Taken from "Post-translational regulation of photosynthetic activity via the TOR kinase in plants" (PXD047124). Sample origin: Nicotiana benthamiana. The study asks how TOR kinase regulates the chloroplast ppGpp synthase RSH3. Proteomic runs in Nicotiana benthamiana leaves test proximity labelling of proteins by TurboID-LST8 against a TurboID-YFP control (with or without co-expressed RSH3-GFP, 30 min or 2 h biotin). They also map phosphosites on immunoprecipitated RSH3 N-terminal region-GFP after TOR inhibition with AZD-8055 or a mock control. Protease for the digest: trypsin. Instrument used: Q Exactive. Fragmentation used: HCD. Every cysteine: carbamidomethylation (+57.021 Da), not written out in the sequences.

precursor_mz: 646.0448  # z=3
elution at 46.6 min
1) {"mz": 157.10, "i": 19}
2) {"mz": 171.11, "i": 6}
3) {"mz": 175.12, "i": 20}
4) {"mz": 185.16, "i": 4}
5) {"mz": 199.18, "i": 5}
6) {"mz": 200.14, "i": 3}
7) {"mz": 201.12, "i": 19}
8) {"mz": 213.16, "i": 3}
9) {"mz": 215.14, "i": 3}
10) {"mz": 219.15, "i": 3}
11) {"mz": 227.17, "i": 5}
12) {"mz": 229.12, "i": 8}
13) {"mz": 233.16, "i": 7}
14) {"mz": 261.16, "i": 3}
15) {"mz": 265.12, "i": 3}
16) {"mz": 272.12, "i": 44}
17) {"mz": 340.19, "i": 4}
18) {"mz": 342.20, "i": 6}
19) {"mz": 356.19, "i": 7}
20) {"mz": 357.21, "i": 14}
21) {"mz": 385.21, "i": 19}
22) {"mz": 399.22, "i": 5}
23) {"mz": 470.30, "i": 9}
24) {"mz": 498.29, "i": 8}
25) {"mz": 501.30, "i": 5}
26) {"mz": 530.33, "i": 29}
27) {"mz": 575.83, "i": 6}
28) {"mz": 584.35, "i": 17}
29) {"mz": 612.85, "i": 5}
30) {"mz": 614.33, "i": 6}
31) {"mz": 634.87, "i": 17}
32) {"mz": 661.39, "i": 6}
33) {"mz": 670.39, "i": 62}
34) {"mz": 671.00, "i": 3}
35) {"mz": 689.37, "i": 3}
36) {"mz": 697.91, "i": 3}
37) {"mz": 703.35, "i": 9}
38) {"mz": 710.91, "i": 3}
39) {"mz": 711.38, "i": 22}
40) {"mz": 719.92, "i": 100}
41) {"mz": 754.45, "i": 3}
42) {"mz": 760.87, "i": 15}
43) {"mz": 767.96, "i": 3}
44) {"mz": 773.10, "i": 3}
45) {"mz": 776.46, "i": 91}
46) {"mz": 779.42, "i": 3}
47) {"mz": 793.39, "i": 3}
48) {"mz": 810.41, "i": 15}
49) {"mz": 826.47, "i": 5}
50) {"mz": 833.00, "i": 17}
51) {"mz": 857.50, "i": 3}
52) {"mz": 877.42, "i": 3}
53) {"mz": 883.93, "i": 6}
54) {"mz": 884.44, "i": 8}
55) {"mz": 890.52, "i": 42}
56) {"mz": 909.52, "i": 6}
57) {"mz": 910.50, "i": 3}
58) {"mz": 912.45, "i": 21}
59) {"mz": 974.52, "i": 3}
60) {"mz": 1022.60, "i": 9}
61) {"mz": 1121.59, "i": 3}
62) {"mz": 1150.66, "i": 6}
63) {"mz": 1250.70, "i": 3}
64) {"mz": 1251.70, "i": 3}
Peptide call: GVDILVATPGRLVDLLER
ID confidence: 0.99
Mods: none; Calculated monoisotopic mass: 1935.1153 Da; Precursor error: -1.4 ppm; Matched intensity: 74%; Bond coverage: 10 of 17; Precursor neutral mass: 1935.113 Da
Ions assigned: 719.92 y13(2+); 776.46 y14(2+); 670.39 y12(2+); 272.12 b3; 890.52 y16(2+); 530.33 y4; 175.12 y1; 157.10 b2; 201.12 int DI-28; 385.21 b4; 584.35 y10(2+); 634.87 y11(2+); 833.00 y15(2+); 357.21 a4; 470.30 a5; 498.29 b5; 229.12 int DI; 342.20 int DIL; 661.39 y12-18(2+); 171.11 int VA; 575.83 y10-17(2+); 1150.66 y10-17; 199.18 int IL-28; 227.17 int IL; 185.16 int LV-28; 1251.70 y11-17; 213.16 int LV; 710.91 y13-18(2+); 857.50 y7